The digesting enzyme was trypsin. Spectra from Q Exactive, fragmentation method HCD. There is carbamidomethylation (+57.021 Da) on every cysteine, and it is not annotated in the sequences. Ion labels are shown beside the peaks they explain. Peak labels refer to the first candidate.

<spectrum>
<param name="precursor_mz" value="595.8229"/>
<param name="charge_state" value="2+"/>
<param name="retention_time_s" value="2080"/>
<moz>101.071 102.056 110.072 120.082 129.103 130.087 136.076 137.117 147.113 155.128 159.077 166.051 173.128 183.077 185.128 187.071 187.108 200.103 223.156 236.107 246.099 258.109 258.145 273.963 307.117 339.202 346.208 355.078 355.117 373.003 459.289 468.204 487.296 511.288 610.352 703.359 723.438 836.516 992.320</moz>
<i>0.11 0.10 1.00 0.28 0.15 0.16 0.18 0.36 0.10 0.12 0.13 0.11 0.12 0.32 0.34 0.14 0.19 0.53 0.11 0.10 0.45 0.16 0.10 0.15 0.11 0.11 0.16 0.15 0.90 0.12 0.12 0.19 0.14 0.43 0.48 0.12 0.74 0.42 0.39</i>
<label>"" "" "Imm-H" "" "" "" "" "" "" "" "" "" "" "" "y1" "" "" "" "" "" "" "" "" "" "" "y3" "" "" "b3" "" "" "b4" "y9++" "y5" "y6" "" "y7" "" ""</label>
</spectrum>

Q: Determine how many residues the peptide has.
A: 11 amino acid residues.

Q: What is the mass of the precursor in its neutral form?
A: The expression (m/z − 1.00728) × 2 evaluates to 1189.631 Da.

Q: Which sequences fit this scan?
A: GCHLLVATPGR(+10.01)
Posterior probability: 99%

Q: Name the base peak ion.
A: m/z 110.072, ion Imm-H, the immonium ion of histidine.

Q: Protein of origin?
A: ATP-dependent RNA helicase DDX3X (DDX3X, O00571, Homo sapiens), residues 316 to 326; the same sequence is also encoded elsewhere (other genes: 1).

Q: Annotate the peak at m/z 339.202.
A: The signal at m/z 339.202 is annotated y3: the last 3 residues (PGR), charge 1+.

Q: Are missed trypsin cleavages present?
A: Missed sites: 0.